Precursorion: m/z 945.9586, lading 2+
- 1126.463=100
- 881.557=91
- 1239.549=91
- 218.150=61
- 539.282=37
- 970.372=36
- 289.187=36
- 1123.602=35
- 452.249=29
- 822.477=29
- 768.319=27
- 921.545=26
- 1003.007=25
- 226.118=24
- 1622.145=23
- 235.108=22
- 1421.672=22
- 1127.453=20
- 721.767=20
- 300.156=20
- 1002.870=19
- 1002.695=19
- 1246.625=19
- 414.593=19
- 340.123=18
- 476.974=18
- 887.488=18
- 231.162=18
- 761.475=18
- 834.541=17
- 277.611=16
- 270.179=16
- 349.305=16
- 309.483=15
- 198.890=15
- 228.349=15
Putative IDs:
#1 ALDESDHSDVGILSYAAK | almost certain
Formula: C81H127N21O31 | Mass error: +1.0 ppm | Intensity explained: 57% | Backbone bonds with an ion: 10 of 17 | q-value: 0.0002 | Protein match: Delta-aminolevulinic acid dehydratase (hemB, Q8KCJ0) | Residues: 183-200 | Taxon: Chlorobaculum tepidum | Neutral mass: 1889.903 Da | Residues whose order the peaks leave open: A1-D3, E4-H7, S8-D9, A17-K18
Interpreted peaks: 218.150: y2; 235.108: internal YA; 270.179: internal VGI; 289.187: y3; 300.156: b3; 340.123: internal SDH; 452.249: y4; 539.282: y5; 768.319: b7; 822.477: y8; 921.545: y9; 970.372: b9; 1123.602: y11; 1126.463: b11; 1239.549: b12; 1421.672: b14-H2O

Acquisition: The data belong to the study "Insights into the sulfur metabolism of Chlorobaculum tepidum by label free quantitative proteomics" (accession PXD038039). Biological source: Chlorobaculum tepidum TLS. Digest: trypsin. Peptide fragmentation: HCD.